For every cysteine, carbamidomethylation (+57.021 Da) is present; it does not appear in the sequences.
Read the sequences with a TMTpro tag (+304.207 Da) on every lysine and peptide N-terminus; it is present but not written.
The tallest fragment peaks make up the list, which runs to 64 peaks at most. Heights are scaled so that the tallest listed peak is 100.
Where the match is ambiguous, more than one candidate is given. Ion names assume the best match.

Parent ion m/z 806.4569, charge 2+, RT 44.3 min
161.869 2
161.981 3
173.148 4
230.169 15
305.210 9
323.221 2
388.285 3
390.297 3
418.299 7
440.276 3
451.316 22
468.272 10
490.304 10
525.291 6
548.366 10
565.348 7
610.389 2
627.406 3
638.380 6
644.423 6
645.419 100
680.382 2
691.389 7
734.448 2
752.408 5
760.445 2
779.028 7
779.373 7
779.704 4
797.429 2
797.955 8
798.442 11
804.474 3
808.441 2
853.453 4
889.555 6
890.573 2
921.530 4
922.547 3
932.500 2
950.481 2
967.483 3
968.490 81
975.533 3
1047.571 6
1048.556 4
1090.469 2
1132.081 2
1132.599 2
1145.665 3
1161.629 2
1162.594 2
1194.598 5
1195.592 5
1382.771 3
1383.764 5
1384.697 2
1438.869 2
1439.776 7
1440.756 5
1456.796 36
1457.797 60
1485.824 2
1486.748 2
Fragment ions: 451.316 -> y(1); 680.382 -> y(3); 808.441 -> y(4); 921.530 -> y(5); 1194.598 -> y(8); 418.299 -> b(1); 691.389 -> b(4); 804.474 -> b(5); 1047.571 -> b(7); 1161.629 -> b(8); 390.297 -> a(1); 548.366 -> a(3); 797.955 -> precursor-NH3 2+; 305.210 -> whole tag; 1195.592 -> y(8) M+1
Call: IGTDIQDNK
Estimated confidence: probable
Theoretical neutral mass: 1610.9125 Da
Error: -8.2 ppm
Matched intensity: 17%
Backbone bonds with an ion: 6 of 8
Order not fixed by the main ion series: G2-D4
Another precursor seems to contribute: YGINTDPPK, charge 2, m/z 806.96; its peaks: 638.380 -> b(3); 645.419 -> y(3); 760.445 -> y(4); 968.490 -> b(6); 975.533 -> y(6); 1162.594 -> b(8)

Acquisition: Organisms in this study: Homo sapiens and Bos taurus. Experimental condition: strain: Expi293; material: cell line tryptic peptides; treatment: Tris quench. The protein sample was treated with trypsin for digestion. Precursors were fragmented using HCD; instrument: Orbitrap Ascend.